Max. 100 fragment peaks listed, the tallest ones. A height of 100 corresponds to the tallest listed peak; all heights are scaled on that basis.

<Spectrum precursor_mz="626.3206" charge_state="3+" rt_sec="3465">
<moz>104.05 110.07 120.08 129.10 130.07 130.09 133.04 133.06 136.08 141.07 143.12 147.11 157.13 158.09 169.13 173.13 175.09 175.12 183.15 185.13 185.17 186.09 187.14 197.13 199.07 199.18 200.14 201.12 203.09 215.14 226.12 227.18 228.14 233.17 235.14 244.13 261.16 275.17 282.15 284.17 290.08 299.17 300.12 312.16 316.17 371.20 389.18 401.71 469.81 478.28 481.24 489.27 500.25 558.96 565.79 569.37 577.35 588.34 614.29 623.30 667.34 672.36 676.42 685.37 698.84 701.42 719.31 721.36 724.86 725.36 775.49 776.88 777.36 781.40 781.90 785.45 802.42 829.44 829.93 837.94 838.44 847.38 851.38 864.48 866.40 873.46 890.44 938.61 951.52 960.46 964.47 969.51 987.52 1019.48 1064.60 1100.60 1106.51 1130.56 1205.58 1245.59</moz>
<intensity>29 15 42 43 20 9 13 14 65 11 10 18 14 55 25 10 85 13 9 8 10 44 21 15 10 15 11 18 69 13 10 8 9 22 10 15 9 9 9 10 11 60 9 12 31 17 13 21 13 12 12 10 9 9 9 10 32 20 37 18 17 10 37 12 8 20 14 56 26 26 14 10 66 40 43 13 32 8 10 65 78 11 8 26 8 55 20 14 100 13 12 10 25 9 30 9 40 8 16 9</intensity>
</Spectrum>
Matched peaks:
ion	m/z
imm. M	104.05
imm. H	110.07
y1-H2O	129.10
y1-NH3	130.09
imm. Y	136.08
y1	147.11
a2	175.09
b2	203.09
y2	284.17
b3	316.17
y3	371.20
y6++	389.18
y4	500.25
y14+++	558.96
y5	614.29
y11++	667.34
y12++	724.86
y12++ 13C	725.36
y6	777.36
y13++	781.40
y13++ 13C	781.90
y14++	837.94
y14++ 13C	838.44
y15++	873.46
y7	890.44
b9-H2O	969.51
b9	987.52
y8	1019.48
b10	1100.60
y9	1106.51
y10	1205.58
Peptide: MALLDKVSEIYNESHK [secure]
Mods: none; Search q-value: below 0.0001; Observed mass: 1875.940 Da

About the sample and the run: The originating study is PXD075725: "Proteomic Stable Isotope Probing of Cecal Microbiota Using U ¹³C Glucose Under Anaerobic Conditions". Sample conditions: organism: mouse cecal microbiota; treatment: 100% U-13C glucose labelling; medium: deoxygenated M9 medium with 0.3 g/L sodium thioglycolate; setting: anaerobic incubation. Proteins were cut into peptides with trypsin. Fragmentation was carried out by HCD, with Orbitrap Fusion Lumos as the instrument.